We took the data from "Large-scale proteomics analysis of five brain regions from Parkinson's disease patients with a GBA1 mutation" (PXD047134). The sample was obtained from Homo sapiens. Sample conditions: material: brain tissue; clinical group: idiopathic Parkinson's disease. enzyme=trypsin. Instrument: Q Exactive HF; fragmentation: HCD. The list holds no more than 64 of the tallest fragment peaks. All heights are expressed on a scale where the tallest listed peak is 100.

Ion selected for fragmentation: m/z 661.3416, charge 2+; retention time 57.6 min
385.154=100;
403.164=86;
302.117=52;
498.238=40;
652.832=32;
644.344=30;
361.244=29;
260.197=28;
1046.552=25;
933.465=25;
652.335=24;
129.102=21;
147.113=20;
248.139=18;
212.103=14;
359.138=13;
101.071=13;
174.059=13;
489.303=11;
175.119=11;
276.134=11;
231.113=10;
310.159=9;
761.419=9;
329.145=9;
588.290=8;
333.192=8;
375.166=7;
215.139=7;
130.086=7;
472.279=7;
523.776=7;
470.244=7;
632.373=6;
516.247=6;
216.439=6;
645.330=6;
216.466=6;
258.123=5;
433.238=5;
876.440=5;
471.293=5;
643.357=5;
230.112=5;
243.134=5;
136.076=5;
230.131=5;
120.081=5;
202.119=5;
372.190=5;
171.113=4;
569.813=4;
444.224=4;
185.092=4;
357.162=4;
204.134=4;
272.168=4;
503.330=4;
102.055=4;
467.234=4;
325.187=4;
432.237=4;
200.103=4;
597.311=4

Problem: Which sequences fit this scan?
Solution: QFLGDEETVRK, probability 0.99

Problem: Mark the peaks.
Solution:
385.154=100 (?);
403.164=86 (?);
302.117=52 (?);
498.238=40 (?);
652.832=32 (precursor-NH3²⁺);
644.344=30 (?);
361.244=29 (?);
260.197=28 (?);
1046.552=25 (y9);
933.465=25 (y8);
652.335=24 (precursor-H2O²⁺);
129.102=21 (y1-H2O);
147.113=20 (y1);
248.139=18 (a2);
212.103=14 (?);
359.138=13 (?);
101.071=13 (a1);
174.059=13 (?);
489.303=11 (?);
175.119=11 (?);
276.134=11 (b2);
231.113=10 (?);
310.159=9 (?);
761.419=9 (y6);
329.145=9 (?);
588.290=8 (b10²⁺);
333.192=8 (?);
375.166=7 (?);
215.139=7 (?);
130.086=7 (y1-NH3);
472.279=7 (?);
523.776=7 (y9²⁺);
470.244=7 (?);
632.373=6 (y5);
516.247=6 (?);
216.439=6 (?);
645.330=6 (?);
216.466=6 (?);
258.123=5 (b2-H2O);
433.238=5 (?);
876.440=5 (y7);
471.293=5 (?);
643.357=5 (?);
230.112=5 (?);
243.134=5 (?);
136.076=5 (?);
230.131=5 (?);
120.081=5 (F immonium);
202.119=5 (?);
372.190=5 (b3-NH3);
171.113=4 (?);
569.813=4 (?);
444.224=4 (?);
185.092=4 (?);
357.162=4 (?);
204.134=4 (?);
272.168=4 (?);
503.330=4 (y4);
102.055=4 (E immonium);
467.234=4 (y8²⁺);
325.187=4 (?);
432.237=4 (?);
200.103=4 (?);
597.311=4 (y10²⁺)

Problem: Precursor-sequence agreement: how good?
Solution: m/z (calc) = 661.3410; error = +1.0 ppm.